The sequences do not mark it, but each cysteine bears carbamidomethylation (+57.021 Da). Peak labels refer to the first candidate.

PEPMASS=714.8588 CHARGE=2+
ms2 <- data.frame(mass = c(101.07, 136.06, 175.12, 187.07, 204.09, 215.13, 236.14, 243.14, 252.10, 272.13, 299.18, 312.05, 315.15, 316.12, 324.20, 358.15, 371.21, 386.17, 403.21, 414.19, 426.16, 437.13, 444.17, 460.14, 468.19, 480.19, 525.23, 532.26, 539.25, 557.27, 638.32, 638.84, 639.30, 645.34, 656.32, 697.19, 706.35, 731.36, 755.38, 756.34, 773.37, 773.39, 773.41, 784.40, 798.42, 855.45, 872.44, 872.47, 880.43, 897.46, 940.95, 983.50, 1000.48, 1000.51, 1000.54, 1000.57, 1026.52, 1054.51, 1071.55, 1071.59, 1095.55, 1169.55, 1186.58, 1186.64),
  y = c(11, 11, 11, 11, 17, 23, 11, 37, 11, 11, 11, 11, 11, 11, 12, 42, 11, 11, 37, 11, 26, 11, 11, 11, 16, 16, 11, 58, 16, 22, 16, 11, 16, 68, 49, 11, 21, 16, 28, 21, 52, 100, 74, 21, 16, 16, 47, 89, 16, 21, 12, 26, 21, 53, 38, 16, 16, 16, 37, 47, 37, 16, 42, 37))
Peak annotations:
mz,ion
175.12,y1
187.07,internal-DA
243.14,b2
272.13,y2-NH3
358.15,b3
403.21,y3
444.17,internal-EDAQ
532.26,y4
539.25,b5-H2O
638.32,b6-H2O
639.30,b6-NH3
645.34,y5
656.32,b6
706.35,p-NH3^2+
755.38,y6-H2O
773.39,y6
784.40,b7
872.47,y7
880.43,b8-NH3
897.46,b8
983.50,y8-NH3
1000.51,y8
1026.52,b9
1054.51,y9-NH3
1071.55,y9
1169.55,y10-NH3
1186.58,y10
Peptide call: LEDAQVQLENNR
Reliability: almost certain
Precursor mass error: +1.8 ppm | Source protein: Endoribonuclease YicC (yicC, P23839) | Residues: 189-200 | Residues the ladder does not order: L1-E2

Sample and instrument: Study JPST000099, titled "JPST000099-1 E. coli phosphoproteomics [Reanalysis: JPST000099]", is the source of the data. The sample under study is from Escherichia coli. The sample: extract: phosphopeptide enrichment. The peptides result from digestion with trypsin. Acquired on TripleTOF 5600.